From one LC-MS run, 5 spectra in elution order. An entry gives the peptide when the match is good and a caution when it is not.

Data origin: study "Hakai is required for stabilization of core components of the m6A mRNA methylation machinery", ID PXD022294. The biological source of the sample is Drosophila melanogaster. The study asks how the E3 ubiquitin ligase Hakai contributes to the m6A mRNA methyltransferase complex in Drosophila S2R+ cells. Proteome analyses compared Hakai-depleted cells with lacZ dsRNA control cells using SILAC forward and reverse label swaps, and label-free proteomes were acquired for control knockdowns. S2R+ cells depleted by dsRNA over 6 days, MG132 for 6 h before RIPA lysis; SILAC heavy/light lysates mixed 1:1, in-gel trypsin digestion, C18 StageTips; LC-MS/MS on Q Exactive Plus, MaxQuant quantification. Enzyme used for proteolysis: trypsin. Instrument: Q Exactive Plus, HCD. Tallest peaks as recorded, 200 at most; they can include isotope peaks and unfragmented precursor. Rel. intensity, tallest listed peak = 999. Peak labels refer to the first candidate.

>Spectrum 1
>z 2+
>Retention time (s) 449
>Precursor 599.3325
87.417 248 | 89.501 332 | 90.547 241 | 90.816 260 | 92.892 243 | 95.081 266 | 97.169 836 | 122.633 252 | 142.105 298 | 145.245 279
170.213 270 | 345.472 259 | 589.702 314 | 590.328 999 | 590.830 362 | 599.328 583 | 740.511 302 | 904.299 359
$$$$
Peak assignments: none
ID: unknown
Precursor neutral mass: 1196.650 Da

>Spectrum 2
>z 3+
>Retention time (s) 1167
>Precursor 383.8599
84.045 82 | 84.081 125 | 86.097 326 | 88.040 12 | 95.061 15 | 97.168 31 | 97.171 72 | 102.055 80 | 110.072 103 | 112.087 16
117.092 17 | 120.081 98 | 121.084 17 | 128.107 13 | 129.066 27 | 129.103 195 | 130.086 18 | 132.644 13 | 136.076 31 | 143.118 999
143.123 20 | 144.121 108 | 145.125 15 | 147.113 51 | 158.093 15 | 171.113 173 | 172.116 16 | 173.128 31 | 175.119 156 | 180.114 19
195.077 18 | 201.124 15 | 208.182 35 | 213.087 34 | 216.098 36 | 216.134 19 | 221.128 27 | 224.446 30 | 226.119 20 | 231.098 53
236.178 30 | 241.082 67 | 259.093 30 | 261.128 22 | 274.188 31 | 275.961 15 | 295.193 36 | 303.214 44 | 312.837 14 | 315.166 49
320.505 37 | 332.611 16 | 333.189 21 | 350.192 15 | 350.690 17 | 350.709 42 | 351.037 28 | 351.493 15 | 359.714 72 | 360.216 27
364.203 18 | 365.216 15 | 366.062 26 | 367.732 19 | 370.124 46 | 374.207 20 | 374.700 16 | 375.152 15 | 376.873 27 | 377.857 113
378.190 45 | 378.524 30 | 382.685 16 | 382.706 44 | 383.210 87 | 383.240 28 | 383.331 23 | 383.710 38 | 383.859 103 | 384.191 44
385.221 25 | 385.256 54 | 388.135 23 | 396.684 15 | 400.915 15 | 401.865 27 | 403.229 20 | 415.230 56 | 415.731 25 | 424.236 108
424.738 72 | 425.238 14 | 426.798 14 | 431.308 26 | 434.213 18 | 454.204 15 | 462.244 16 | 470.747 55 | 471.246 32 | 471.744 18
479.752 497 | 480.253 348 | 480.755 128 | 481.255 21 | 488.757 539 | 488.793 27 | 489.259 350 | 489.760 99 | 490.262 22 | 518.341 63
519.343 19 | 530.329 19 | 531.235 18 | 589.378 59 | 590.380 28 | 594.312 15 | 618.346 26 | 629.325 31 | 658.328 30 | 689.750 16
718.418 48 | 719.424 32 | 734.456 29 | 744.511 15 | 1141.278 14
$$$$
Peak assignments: y1 +R at 175.12, y2 +V at 274.19, y3 +E at 403.23, y5 +PE at 629.33, y5^2 at 315.17, b4 at 434.21, b5^2 +S at 261.13, y1-17 at 158.09, y3-18 at 385.22, a1 at 84.05, prec-18^3 at 377.86, prec^3 at 383.86, immonium K-17 at 84.08, immonium E at 102.06, immonium H at 110.07, immonium R-17 at 112.09, prec-18^3 isotope at 378.19, prec-18^3 2nd isotope at 378.52, prec^3 isotope at 384.19
ID: (pyro)-QKGHSPEEVR
P(correct): 45%
Precursor neutral mass: 1148.558 Da
Likely co-fragmented peptide: GIEEEASKKR (3+), giving b2 at 171.11, y2 at 303.21, y3 at 431.31, y4 at 518.34, y5 at 589.38, y6 at 718.42

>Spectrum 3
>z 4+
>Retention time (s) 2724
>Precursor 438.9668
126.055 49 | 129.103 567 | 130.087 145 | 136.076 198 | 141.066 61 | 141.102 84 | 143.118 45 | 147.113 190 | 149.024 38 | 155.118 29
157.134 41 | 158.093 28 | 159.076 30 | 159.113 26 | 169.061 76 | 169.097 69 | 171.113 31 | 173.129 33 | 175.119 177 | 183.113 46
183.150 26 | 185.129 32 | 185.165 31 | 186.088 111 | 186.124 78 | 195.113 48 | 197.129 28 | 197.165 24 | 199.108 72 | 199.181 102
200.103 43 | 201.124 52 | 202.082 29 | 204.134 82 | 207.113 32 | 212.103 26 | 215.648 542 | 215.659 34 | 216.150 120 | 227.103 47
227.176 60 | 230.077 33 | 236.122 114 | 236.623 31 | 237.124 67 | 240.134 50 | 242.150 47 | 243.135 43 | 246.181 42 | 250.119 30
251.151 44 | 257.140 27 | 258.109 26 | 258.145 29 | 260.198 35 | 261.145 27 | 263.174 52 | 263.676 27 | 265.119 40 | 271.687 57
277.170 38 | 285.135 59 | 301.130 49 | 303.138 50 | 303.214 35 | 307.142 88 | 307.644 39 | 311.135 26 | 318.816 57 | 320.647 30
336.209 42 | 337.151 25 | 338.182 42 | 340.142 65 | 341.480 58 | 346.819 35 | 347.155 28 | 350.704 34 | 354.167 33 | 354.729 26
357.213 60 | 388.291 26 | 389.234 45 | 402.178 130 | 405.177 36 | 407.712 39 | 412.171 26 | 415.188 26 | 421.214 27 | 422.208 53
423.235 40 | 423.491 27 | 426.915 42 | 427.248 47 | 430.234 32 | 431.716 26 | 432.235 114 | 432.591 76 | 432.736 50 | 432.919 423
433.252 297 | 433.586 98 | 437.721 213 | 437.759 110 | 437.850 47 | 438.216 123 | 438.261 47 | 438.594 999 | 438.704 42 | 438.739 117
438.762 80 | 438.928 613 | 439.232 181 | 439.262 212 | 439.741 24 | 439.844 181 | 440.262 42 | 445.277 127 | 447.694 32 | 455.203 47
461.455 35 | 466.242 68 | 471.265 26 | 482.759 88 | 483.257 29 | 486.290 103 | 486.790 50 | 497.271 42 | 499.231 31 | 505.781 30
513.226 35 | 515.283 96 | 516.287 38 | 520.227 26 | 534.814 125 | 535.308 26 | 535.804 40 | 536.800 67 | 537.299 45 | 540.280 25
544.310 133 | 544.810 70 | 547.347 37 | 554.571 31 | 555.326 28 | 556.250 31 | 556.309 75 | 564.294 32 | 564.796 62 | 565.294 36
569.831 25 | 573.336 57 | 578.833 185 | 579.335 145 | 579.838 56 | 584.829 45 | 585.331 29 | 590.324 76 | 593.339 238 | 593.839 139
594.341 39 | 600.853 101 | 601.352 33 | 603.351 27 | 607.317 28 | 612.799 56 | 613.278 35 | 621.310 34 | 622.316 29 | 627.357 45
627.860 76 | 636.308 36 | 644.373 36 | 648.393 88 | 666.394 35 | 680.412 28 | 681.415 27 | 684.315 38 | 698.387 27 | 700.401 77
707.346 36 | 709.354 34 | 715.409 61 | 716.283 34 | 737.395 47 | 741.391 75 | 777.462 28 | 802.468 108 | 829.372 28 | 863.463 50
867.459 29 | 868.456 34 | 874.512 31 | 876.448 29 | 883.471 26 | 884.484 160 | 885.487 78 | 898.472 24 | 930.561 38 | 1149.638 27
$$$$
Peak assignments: none
ID: no confident match
Precursor neutral mass: 1751.838 Da

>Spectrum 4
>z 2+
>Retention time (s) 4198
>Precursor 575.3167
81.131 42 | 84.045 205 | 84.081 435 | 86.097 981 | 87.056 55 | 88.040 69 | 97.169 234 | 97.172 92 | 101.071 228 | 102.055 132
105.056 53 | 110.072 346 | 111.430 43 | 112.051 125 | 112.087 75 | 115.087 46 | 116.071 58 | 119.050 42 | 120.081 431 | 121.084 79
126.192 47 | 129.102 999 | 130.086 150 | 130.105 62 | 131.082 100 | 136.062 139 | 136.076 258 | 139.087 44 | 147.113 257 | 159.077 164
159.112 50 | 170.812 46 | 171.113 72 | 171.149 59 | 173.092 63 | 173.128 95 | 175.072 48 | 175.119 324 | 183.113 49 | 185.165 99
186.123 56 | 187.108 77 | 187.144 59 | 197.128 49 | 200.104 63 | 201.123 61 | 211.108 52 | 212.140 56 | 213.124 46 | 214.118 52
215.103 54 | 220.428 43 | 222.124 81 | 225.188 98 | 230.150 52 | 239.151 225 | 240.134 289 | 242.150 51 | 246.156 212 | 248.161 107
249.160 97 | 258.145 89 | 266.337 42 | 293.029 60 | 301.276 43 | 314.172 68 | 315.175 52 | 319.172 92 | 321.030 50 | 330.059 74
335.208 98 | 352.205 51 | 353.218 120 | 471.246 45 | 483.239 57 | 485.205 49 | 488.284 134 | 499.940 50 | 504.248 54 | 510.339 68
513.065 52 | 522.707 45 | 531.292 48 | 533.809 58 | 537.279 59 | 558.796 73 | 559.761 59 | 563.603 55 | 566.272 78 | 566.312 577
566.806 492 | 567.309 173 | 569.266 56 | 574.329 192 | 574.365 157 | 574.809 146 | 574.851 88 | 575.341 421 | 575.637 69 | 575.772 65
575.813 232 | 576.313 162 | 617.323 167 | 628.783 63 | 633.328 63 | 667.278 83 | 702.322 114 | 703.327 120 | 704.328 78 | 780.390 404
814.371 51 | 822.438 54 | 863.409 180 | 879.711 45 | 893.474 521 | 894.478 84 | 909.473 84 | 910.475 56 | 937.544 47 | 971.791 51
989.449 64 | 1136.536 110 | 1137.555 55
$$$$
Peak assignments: y1 +R at 175.12, y2 +A at 246.16, y4 +IE at 488.28, y5 +E at 617.32, y6 +Y at 780.39, y7 +L at 893.47, b2-18 at 239.15, b2-17 at 240.13, b3-17 at 353.22, a1 at 101.07, prec-18^2 at 566.31, prec-17^2 at 566.81, internal-IEA at 314.17, immonium E-18 at 84.05, immonium K-17 at 84.08, immonium L/I at 86.10, immonium E at 102.06, immonium R-17 at 112.09, immonium Y at 136.08, prec-17^2 isotope at 567.31, y7 isotope at 894.48
ID: QKLYEIEAR
P(correct): 95%
Intensity explained: 38%
Bond coverage: 6 of 8
Source protein: Girdin, isoform A (Girdin, Q9VZT7)
Residues: 616-624
Precursor neutral mass: 1148.619 Da
Residues the ladder does not order: Q1-K2, I6-E7

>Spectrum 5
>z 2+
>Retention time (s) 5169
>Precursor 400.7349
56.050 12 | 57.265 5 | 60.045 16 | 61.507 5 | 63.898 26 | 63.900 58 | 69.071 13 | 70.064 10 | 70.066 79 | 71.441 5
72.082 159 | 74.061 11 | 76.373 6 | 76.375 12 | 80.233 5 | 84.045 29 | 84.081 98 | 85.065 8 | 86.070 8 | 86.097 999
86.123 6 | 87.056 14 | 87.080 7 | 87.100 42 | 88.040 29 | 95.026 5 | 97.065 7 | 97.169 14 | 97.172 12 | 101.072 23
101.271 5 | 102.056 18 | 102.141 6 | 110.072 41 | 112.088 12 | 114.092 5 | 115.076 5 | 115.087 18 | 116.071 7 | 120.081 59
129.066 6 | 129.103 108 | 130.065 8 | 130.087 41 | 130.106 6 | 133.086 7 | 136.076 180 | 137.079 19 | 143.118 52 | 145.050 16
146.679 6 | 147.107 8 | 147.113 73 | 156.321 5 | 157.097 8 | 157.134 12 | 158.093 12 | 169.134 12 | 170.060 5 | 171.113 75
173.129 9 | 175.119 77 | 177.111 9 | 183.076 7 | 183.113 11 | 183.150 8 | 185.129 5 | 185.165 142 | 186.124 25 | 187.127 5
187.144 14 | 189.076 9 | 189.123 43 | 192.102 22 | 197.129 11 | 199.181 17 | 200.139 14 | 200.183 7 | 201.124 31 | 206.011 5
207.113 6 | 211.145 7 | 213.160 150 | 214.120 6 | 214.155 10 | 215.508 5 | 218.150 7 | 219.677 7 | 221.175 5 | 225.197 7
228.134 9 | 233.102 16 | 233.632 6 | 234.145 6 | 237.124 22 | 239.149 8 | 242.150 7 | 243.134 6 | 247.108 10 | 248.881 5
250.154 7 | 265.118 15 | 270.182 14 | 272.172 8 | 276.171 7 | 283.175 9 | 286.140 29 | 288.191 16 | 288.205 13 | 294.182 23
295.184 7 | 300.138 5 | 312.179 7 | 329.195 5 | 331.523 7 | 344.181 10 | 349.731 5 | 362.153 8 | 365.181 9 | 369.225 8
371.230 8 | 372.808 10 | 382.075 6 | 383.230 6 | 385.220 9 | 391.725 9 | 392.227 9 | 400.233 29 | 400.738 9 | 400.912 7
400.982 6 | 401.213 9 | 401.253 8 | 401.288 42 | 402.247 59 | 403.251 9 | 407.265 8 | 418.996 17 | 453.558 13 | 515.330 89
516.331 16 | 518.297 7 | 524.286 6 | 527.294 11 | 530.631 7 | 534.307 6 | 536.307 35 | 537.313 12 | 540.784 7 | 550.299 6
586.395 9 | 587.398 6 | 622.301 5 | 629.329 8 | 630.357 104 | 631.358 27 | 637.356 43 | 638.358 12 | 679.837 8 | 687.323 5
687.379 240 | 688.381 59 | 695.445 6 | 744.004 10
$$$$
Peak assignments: y1 +R at 175.12, y2 +L at 288.21, y4 +IN at 515.33, y5 +D at 630.36, y6 +G at 687.38, b2 +LG at 171.11, b3 +D at 286.14, y1-17 at 158.09, y3-17 at 385.22, a2 at 143.12, prec-18^2 at 391.73, prec^2 at 400.74, internal-IN-28 at 200.14, internal-IN at 228.13, immonium L/I at 86.10, immonium N at 87.06, immonium D at 88.04, immonium R-17 at 112.09, prec-18^2 isotope at 392.23, y4 isotope at 516.33, y5 isotope at 631.36, y6 isotope at 688.38
ID: LGDINLR
P(correct): 60%
Precursor neutral mass: 799.455 Da